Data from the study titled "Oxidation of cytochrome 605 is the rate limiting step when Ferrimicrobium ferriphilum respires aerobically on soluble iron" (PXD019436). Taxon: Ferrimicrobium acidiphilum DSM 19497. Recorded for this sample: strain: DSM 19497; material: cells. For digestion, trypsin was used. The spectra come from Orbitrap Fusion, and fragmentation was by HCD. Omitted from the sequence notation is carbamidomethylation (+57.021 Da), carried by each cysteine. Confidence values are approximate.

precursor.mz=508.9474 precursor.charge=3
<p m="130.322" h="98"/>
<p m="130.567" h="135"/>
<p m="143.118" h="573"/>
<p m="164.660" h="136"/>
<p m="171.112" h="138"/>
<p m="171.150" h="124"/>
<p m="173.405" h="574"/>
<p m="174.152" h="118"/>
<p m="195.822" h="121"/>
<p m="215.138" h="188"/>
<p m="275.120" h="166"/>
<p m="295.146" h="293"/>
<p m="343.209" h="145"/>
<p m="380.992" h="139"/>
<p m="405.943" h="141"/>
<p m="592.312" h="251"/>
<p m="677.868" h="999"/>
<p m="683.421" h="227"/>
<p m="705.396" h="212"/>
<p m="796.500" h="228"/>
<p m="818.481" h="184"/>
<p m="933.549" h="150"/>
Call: GLGSNYHIQVLPAR
Confidence: 90%
Mods: none; Molecular formula: C68H109N21O19; Explained intensity: 46%; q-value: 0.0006; Species: Ferrimicrobium acidiphilum
What each peak is:
<p m="130.322" h="98"/> [none]
<p m="130.567" h="135"/> [none]
<p m="143.118" h="573"/> [a2]
<p m="164.660" h="136"/> [none]
<p m="171.112" h="138"/> [b2]
<p m="171.150" h="124"/> [none]
<p m="173.405" h="574"/> [none]
<p m="174.152" h="118"/> [none]
<p m="195.822" h="121"/> [none]
<p m="215.138" h="188"/> [none]
<p m="275.120" h="166"/> [none]
<p m="295.146" h="293"/> [none]
<p m="343.209" h="145"/> [y3]
<p m="380.992" h="139"/> [none]
<p m="405.943" h="141"/> [none]
<p m="592.312" h="251"/> [none]
<p m="677.868" h="999"/> [y12(2+)]
<p m="683.421" h="227"/> [y6]
<p m="705.396" h="212"/> [none]
<p m="796.500" h="228"/> [y7]
<p m="818.481" h="184"/> [none]
<p m="933.549" h="150"/> [y8]